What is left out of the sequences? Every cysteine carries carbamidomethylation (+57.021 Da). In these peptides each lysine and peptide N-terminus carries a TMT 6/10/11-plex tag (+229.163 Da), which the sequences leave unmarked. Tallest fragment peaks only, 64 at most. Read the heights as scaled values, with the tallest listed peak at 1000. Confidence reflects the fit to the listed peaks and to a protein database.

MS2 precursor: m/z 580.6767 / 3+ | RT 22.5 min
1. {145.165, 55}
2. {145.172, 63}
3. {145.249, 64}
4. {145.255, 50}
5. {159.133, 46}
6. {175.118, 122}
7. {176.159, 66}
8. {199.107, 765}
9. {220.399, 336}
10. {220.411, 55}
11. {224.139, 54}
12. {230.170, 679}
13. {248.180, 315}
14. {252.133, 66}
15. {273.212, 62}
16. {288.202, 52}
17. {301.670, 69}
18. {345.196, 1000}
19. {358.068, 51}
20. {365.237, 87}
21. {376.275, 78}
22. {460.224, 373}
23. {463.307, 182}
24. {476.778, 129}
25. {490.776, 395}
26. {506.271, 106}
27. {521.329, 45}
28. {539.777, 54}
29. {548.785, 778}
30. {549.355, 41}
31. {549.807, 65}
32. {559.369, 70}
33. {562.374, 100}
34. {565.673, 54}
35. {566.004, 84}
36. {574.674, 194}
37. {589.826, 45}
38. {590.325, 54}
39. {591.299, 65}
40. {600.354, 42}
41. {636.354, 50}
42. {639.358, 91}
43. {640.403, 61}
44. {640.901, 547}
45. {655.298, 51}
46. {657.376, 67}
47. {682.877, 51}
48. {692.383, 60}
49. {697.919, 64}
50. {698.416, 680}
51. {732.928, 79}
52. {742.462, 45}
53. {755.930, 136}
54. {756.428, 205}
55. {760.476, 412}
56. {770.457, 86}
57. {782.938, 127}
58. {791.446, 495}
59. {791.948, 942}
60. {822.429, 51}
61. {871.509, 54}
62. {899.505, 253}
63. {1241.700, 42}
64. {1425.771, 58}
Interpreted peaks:
mz,ion
376.275,y1
463.307,y2
562.374,y3
760.476,y5
559.369,y6++
640.901,y7++
698.416,y8++
345.196,b1
460.224,b2
490.776,b4++
589.826,b6++
639.358,b7++
682.877,b8++
742.462,y5-H2O
574.674,parent-H2O+++
636.354,internal DYK
230.170,tag ion
590.325,b6++ isotope
Best hit: N[Deamidated]DYKPTVSK, probability 0.99
PTMs: deamidation on N1 | Formula: C70[13C]12H133N14[15N]3O23 | Mass error: +0.5 ppm | Intensity explained: 43% | Measured neutral mass: 1739.008 Da

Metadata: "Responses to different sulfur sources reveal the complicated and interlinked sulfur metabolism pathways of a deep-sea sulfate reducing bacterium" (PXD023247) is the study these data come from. The origin of the sample is Oceanidesulfovibrio marinus. Sample details: run type: fraction series; strain: CS1; material: cells. Proteolytic enzyme: trypsin. The spectra come from Q Exactive Plus, and fragmentation was by HCD.